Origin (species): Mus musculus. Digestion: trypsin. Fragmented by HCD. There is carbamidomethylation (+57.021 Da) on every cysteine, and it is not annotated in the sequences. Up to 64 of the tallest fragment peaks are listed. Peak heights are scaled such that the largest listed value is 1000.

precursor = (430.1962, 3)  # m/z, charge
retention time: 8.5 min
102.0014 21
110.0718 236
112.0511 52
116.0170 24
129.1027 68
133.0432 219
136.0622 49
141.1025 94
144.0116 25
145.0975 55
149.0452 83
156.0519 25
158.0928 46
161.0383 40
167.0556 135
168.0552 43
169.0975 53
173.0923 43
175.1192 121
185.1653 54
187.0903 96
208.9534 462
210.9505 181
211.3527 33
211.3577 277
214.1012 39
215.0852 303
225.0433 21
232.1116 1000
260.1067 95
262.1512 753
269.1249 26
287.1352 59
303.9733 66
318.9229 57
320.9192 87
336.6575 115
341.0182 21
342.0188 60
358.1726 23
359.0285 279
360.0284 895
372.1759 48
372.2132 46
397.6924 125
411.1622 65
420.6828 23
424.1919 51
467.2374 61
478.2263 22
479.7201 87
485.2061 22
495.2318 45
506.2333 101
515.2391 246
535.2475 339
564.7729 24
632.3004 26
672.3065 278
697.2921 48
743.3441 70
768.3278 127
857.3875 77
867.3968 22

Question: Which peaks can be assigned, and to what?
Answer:
ion	m/z
a2	232.1116
y2	262.1512
y5	535.2475
y6	672.3065
y10(2+)	515.2391
immonium H	110.0718
a1	133.0432
y1	175.1192
y6(2+)	336.6575
y10-H2O(2+)	506.2333
b2	260.1067
y9(2+)	479.7201
y8	857.3875
y7	743.3441
internal-HGTD	411.1622
internal-ATN	287.1352
internal-AT-CO	145.0975
precursor-H2O(3+)	424.1919
y7(2+)	372.1759
y1-NH3	158.0928
internal-AT	173.0923
internal-ATN-H2O	269.1249
y11(2+)	564.7729
internal-ATNA	358.1726
y8-NH3(2+)	420.6828
y4	478.2263

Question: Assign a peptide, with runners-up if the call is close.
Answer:
* CVATNAHGTDSR (confidence 99%)

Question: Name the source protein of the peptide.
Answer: Intercellular adhesion molecule 5 (Icam5, Q60625), residues 724 to 735.

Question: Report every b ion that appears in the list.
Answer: b2.

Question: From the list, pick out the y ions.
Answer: y1, y2, y4, y5, y6, y7, y8, y9, y10 and y11.

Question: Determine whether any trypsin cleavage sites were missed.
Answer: None.